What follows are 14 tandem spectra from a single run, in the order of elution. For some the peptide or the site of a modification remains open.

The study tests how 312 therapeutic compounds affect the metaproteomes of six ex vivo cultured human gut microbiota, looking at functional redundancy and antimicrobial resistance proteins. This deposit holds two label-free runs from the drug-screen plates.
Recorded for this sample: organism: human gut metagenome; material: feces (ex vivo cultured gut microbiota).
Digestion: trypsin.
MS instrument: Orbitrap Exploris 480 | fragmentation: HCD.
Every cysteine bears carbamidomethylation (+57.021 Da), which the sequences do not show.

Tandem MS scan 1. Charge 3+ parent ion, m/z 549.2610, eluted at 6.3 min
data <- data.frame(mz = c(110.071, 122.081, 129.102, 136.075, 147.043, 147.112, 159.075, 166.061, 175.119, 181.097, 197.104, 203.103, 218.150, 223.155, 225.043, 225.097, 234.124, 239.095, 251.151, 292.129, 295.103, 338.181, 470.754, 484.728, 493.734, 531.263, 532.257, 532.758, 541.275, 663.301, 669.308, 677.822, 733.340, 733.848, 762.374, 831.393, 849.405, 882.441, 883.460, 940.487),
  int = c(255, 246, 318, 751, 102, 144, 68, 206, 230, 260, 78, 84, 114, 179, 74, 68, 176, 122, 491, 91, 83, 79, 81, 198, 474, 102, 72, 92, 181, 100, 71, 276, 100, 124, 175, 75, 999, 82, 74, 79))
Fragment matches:
110.071,imm(H)
136.075,imm(Y)
175.119,y1
292.129,b2
338.181,internal HTV
470.754,y8(2+)
663.301,b13-NH3(2+)
669.308,y13-NH3(2+)
677.822,y13(2+)
733.340,y14-NH3(2+)
733.848,y14-NH3(2+) iso1
883.460,y7
940.487,y8
Likeliest peptide: YQGGN(deam)NAGHTVKNER (20%) or YQGGNN(deam)AGHTVKNER (15%)

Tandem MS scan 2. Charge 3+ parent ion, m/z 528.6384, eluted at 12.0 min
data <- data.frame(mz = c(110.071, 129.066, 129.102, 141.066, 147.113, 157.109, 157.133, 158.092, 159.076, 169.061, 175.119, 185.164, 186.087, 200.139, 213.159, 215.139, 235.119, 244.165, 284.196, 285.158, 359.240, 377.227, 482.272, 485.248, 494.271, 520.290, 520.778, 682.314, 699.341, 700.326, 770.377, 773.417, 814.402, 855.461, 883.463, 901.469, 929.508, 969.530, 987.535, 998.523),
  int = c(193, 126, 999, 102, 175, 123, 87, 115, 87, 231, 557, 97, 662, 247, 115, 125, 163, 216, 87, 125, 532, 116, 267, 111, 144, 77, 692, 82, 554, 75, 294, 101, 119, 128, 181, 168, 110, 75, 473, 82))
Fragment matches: none made
Likeliest peptide: no peptide assigned

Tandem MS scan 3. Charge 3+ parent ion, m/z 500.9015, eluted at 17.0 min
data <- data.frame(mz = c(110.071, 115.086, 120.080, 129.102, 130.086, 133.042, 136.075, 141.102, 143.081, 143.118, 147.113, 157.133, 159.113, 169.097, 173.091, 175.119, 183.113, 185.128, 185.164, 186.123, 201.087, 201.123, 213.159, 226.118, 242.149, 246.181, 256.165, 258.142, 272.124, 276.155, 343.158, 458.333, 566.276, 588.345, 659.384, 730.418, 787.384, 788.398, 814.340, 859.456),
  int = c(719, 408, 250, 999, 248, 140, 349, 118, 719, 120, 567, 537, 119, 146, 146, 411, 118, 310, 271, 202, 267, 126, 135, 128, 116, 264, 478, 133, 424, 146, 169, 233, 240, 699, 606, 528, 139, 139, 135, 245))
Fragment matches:
110.071,imm(H)
129.102,y1-H2O
130.086,y1-NH3
133.042,imm(C(cam))
136.075,imm(Y)
147.113,y1
157.133,a2
185.128,b2
814.340,y7
Likeliest peptide: ALHLDHGTYEGCK (65%)

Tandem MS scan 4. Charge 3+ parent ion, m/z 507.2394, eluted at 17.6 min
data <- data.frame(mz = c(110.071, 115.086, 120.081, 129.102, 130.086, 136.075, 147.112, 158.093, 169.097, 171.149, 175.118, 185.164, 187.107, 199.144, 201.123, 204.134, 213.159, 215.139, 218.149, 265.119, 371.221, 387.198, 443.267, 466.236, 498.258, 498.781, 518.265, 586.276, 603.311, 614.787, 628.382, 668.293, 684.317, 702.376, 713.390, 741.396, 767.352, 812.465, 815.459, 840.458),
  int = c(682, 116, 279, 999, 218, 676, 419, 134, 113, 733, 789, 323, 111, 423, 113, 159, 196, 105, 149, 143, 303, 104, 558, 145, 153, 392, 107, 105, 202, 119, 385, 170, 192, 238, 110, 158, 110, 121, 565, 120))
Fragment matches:
110.071,imm(H)
136.075,imm(Y)
158.093,y1-NH3
175.118,y1
466.236,y4
668.293,y6
Likeliest peptide: KDEIHEVSDGYAR at M+1 (55%) or NREVQM(ox)AAHDFGK at M+1 (5%)
More than one sequence is compatible with the scan.

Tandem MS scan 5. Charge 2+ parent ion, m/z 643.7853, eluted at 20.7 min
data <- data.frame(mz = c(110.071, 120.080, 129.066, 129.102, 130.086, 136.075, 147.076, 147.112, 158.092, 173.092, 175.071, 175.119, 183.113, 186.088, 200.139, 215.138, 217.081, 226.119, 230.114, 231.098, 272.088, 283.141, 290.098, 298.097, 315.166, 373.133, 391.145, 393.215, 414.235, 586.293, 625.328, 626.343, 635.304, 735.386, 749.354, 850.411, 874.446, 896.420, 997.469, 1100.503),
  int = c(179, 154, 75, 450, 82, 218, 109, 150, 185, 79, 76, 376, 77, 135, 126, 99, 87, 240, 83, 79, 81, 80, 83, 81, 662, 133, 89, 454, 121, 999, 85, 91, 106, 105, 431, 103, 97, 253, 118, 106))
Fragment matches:
120.080,imm(F)
136.075,imm(Y)
147.076,a2
158.092,y1-NH3
175.071,b2
175.119,y1
186.088,internal GQ
217.081,internal DT
272.088,b3-H2O
283.141,internal PGQ
290.098,b3
373.133,b4-H2O
391.145,b4
586.293,y5
749.354,y6
896.420,y7
997.469,y8
Likeliest peptide: SSDTFYPGQER (99%)
PTMs: none
Mass error: -1.1 ppm
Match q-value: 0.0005

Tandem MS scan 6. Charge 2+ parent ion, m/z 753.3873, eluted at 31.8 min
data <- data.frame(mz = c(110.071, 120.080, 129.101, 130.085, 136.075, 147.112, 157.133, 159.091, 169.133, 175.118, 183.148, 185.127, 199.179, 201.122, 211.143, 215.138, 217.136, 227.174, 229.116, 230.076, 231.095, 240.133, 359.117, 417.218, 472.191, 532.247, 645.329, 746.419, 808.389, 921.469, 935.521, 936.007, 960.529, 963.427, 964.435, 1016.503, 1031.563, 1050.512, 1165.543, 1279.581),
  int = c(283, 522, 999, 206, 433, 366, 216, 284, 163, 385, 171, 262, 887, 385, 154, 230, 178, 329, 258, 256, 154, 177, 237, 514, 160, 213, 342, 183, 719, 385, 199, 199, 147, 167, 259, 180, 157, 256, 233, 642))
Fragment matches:
136.075,imm(Y)
175.118,y1
199.179,a2
201.122,internal LD-CO
227.174,b2
229.116,internal LD
230.076,internal ND
359.117,internal NDE
417.218,y4
532.247,y5
645.329,y6
808.389,y7
921.469,y8
1050.512,y9
1165.543,y10
1279.581,y11
Likeliest peptide: IINDELYLDGNAR (99%)
PTMs: none
Mass error: +5.2 ppm
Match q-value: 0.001

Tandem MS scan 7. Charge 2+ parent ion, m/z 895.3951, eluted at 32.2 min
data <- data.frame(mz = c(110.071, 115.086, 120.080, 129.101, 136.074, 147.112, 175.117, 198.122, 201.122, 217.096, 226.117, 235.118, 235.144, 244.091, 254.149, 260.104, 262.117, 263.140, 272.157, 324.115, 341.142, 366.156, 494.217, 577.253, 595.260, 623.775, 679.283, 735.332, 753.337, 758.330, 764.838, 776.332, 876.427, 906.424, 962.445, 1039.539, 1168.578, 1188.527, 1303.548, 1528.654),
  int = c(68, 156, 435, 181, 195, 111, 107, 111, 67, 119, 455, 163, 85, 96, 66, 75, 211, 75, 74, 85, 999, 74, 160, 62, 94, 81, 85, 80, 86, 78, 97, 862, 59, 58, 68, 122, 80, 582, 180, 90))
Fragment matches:
110.071,imm(H)
120.080,imm(F)
136.074,imm(Y)
198.122,internal PQ-CO
226.117,internal PQ
235.118,internal PH
244.091,internal QD
260.104,internal MQ
262.117,b2
341.142,internal PQD
366.156,internal PHM
494.217,internal PHMQ
595.260,internal PHMQT
679.283,y5
758.330,y6-H2O
764.838,y13(2+)
776.332,y6
962.445,y8
1188.527,y10
1303.548,y11
1528.654,y13
Likeliest peptide: FNPQDPESVPHMQTY (90%)
PTMs: none
Mass error: -1.2 ppm
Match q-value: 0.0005

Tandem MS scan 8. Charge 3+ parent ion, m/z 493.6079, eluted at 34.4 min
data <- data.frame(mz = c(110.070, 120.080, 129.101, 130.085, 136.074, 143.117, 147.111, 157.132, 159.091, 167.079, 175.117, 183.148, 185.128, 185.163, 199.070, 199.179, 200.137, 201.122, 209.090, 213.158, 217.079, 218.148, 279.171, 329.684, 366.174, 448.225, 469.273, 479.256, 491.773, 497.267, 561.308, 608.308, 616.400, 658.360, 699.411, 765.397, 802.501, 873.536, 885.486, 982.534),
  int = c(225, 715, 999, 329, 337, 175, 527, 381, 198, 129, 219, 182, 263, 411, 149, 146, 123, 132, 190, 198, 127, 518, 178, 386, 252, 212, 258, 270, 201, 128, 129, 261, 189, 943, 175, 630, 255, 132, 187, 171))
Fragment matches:
129.101,y1-H2O
130.085,y1-NH3
147.111,y1
159.091,imm(W)
200.137,y2-H2O
201.122,y2-NH3
209.090,b2-NH3
218.148,y2
366.174,b4-H2O
469.273,a5
479.256,b5-H2O
491.773,y8(2+)
497.267,b5
699.411,y6
765.397,internal PWLRPD
885.486,y7
982.534,y8
Likeliest peptide: KN(-nh3)GTLPWLRPDAK (40%)

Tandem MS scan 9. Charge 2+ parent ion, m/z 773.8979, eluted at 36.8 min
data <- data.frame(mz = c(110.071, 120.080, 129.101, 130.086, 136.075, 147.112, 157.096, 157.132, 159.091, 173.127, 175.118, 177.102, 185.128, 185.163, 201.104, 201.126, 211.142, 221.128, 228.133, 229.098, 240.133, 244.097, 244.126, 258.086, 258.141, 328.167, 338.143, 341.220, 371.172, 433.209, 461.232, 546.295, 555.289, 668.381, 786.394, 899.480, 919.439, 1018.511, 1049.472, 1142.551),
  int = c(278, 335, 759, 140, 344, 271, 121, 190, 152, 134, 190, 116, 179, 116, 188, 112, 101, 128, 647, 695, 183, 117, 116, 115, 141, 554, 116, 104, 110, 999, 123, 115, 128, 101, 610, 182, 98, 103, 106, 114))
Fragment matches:
120.080,imm(F)
129.101,a2
130.086,y1-NH3
147.112,y1
157.096,b2
244.126,b3
461.232,y5
786.394,y8
899.480,y9
Likeliest peptide: GVSFQELPIDGN(deam)AAK (65%)

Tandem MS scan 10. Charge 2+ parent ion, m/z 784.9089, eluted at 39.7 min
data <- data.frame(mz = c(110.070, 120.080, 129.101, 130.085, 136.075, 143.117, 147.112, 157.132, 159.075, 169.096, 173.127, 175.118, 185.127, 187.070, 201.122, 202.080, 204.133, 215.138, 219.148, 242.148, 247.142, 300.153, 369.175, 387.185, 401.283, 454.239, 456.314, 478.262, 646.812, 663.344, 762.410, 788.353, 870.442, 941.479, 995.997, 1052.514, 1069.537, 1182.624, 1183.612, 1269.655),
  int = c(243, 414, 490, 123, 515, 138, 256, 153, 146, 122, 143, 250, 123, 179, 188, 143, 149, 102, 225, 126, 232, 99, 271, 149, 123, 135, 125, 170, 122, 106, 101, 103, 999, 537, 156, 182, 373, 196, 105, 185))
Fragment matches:
157.132,internal AL-CO
159.075,a2
169.096,internal AP
173.127,internal LS-CO
175.118,y1
185.127,internal AL
187.070,b2
201.122,internal LS
242.148,internal LQ
300.153,b3
369.175,b4-H2O
387.185,b4
401.283,y3
870.442,y7
941.479,y8
1052.514,y9-NH3
1069.537,y9
1182.624,y10
1269.655,y11
Likeliest peptide: N(deam)ALSLQAPCPDIIR (98%)
PTMs: deamidation on N1
Mass error: +0.3 ppm
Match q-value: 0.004

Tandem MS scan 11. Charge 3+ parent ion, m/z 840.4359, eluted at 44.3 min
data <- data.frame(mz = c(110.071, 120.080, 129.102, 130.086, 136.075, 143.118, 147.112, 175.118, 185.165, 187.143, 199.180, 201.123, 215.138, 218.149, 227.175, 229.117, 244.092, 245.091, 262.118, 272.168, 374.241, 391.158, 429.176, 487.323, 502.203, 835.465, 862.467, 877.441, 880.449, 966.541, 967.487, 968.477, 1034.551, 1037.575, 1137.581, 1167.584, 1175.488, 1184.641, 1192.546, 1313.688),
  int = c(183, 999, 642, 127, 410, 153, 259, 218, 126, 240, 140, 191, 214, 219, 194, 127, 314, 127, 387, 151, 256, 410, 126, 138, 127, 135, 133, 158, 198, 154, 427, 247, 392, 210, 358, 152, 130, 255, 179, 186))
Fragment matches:
110.071,imm(H)
120.080,imm(F)
175.118,y1
391.158,internal FNE
880.449,y8
967.487,y9
1137.581,y11
Likeliest peptide: TQLHGAVGFNEAGVGISGTESIFAR at M+1 (55%)

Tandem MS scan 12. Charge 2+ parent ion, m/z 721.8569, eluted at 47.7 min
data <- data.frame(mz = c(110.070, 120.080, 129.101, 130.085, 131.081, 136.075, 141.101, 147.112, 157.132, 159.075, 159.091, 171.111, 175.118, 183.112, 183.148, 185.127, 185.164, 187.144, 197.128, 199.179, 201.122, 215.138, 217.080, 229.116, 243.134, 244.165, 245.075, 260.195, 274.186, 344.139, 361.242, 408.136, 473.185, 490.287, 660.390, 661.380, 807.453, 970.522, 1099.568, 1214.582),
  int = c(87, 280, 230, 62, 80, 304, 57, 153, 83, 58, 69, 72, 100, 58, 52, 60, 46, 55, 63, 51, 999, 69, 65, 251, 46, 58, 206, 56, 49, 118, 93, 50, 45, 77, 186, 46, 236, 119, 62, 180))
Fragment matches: none made
Likeliest peptide: no reliable match

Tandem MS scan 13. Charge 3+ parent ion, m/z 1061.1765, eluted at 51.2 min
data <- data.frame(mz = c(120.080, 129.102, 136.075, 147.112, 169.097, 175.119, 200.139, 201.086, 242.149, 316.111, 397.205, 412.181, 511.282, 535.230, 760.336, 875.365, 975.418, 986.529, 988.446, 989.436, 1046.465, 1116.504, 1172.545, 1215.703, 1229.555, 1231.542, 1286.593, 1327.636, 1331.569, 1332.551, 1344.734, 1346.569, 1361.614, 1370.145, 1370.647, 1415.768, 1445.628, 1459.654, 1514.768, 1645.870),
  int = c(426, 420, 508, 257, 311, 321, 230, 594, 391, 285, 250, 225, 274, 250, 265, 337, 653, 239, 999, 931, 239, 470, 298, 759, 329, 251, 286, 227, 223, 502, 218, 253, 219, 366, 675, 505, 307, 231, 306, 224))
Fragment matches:
120.080,imm(F)
129.102,y1-H2O
136.075,imm(Y)
147.112,y1
201.086,b2
397.205,internal PALD
1172.545,y21(2+)
1286.593,y23(2+)
1361.614,y25-H2O(2+)
1370.647,y25(2+)
Likeliest peptide: EALQPALDGGTQIDIFDEDIDRVN(deam)GMYGK (40%) or EALQPALDGGTQIDIFDEDIDRVNGMYGK at M+1 (5%)
Deamidation and a 13C precursor both add about 1 Da.

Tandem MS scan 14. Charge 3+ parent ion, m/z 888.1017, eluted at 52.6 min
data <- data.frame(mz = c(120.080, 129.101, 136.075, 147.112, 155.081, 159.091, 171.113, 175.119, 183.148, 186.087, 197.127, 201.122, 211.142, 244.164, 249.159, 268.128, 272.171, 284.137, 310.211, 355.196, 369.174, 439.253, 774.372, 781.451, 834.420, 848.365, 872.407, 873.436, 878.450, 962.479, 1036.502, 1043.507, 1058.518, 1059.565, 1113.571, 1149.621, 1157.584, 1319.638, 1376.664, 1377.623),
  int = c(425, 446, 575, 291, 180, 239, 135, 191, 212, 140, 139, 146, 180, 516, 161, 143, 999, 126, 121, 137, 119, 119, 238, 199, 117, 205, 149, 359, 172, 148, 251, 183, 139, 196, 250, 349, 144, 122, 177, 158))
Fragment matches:
129.101,y1-H2O
136.075,imm(Y)
147.112,y1
159.091,imm(W)
244.164,y2
249.159,a2
310.211,internal VPL
355.196,y3-NH3
439.253,internal PLVE
774.372,y6
848.365,b7
873.436,y7
1036.502,y8
1058.518,b9
1157.584,b10
1319.638,y10
1376.664,y11
Likeliest peptide: YINN(deam)DQVPLVEGPWYVCELQPK (45%) or YIN(deam)NDQVPLVEGPWYVCELQPK (35%) or YINNDQ(deam)VPLVEGPWYVCELQPK (5%)
The doubt is over which residue is modified.